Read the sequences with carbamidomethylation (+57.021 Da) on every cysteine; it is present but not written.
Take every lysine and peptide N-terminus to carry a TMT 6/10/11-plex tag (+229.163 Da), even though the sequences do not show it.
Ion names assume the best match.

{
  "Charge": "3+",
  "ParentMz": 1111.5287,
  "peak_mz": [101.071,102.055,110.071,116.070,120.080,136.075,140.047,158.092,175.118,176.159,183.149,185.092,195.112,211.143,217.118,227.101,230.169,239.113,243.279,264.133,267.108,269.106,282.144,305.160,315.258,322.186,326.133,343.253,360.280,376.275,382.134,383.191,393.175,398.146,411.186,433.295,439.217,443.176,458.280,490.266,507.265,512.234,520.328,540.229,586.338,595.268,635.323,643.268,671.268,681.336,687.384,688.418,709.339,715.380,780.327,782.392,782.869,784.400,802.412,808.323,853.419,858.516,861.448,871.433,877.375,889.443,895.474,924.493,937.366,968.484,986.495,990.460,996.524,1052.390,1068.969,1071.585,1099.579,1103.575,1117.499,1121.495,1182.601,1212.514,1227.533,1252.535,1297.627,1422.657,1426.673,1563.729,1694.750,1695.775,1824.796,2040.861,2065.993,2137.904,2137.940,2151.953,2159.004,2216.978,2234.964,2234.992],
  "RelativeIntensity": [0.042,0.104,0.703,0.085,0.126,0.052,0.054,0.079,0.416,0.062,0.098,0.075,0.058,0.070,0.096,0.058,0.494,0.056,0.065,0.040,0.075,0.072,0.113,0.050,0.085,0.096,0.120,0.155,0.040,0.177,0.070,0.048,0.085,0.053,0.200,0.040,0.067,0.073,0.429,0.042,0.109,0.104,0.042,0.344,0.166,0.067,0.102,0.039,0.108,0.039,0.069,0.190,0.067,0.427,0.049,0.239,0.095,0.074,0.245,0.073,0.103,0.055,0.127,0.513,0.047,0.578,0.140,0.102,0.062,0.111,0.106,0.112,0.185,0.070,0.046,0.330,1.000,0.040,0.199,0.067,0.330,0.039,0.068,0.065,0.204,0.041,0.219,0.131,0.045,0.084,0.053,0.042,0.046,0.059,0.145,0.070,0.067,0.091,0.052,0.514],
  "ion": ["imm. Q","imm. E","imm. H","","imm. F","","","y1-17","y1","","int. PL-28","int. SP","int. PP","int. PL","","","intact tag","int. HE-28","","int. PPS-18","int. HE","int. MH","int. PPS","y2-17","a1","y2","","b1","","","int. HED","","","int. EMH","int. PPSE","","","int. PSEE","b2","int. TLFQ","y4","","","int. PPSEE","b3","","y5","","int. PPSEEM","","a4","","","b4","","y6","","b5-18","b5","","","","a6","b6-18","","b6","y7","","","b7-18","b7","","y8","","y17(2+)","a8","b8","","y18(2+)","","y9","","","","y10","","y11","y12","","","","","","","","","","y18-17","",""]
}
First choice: LDQESSPLPPSEEMHEDWTLFQNAFR
Estimated probability: 99%
Formula: C145[13C]4H219N36[15N]O48S | Mass error: -0.5 ppm | Bonds covered: 20 of 25 | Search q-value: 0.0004 | Taxon: Nematostella vectensis | Measured neutral mass: 3331.564 Da | Residues the ladder does not order: P10-M14, N23-A24

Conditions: Sample from Nematostella vectensis. Sample conditions: material: decellularized mesoglea (extracellular matrix). The proteins had been digested by trypsin. For these measurements the instrument was Q Exactive.